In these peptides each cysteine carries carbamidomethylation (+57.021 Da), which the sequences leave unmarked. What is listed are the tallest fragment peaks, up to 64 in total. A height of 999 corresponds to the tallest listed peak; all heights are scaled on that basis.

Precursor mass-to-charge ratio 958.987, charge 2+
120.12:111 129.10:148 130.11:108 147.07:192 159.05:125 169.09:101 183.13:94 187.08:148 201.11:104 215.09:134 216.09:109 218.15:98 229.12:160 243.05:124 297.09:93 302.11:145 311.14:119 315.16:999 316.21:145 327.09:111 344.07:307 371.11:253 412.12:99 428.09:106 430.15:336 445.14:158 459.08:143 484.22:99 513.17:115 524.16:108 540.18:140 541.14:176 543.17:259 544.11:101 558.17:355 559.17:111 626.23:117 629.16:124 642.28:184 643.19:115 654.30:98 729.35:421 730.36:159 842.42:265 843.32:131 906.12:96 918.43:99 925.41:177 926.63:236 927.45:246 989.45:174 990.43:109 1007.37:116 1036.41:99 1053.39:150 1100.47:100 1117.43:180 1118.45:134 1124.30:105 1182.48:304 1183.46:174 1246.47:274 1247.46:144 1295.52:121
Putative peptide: LTNNDIEQM[Oxidation]ISVLDPAK
Match confidence: 0.99
Molecular formula: C81H137N21O30S
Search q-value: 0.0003
Source protein: EF-hand domain-containing protein (A0A913YXA9)
Residues: 120-136
Observed mass: 1915.959 Da
Order not fixed by the main ion series: L1-T2, N3-D5
Ions assigned: y1+ = 147.07; y2+ = 218.15; y3+ = 315.16; y4+ = 430.15; y5+ = 543.17; y6+ = 642.28; y7+ = 729.35; y8+ = 842.42; y9+ = 989.45; y10+ = 1117.43; y11+ = 1246.47; b2+ = 215.09; b5+ = 558.17; y1-H2O+ = 129.10; y3-H2O+ = 297.09; y4-H2O+ = 412.12; y10-NH3+ = 1100.47; b3-H2O+ = 311.14; b5-H2O+ = 540.18; b5-NH3+ = 541.14; b6-NH3+ = 654.30; a2+ = 187.08; y5+ 13C = 544.11; b5+ 13C = 559.17; y7+ 13C = 730.36; y8+ 13C = 843.32; y9+ 13C = 990.43; y10+ 13C = 1118.45; y11+ 13C = 1247.46

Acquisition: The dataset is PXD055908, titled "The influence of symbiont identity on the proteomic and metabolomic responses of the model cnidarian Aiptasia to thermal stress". Sample organism: Exaiptasia diaphana. Experimental condition: material: host tissue fraction (symbionts removed). Protein cleavage by trypsin. Fragmentation by HCD; spectra measured on Orbitrap Fusion Lumos. Low-resolution MS/MS; allow 0.5 m/z on fragment masses.